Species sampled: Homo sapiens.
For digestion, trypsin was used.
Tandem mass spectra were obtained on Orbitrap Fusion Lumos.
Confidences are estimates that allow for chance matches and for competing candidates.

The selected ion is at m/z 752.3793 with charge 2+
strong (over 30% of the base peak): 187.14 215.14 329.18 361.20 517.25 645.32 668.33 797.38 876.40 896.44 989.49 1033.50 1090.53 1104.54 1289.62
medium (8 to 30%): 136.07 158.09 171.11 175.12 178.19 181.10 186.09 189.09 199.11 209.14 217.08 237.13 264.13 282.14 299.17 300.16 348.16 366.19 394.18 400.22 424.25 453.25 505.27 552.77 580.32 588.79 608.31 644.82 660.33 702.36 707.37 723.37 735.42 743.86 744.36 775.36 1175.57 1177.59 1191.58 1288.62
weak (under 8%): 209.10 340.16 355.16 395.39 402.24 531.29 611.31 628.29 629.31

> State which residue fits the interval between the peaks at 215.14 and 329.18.
Measured gap 114.04 versus residue mass 114.04: a match to asparagine (N).

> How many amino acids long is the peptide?
Length: 14 residues.

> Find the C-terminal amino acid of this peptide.
Arginine (R)

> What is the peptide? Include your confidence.
TINAAHVEYSTAAR (prob. 99%)

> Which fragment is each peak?
136.07  Y immonium
158.09  y(1)-NH3
175.12  y(1)
186.09  internal NA
187.14  a(2)
189.09  internal ST
209.10  internal AH
209.14  internal HV-CO
215.14  b(2)
237.13  internal HV
299.17  internal INA
329.18  b(3)
394.18  internal NAAH
400.22  b(4)
453.25  b(5)-H2O
505.27  y(5)
517.25  y(9)(2+)
552.77  y(10)(2+)
580.32  a(6)
608.31  b(6)
645.32  y(12)(2+)
668.33  y(6)
743.86  precursor-NH3(2+)
797.38  y(7)
896.44  y(8)
1033.50  y(9)
1104.54  y(10)
1175.57  y(11)
1289.62  y(12)

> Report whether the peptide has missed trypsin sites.
No.

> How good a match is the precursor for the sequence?
Theory gives m/z 752.3812; the error is then -2.5 ppm.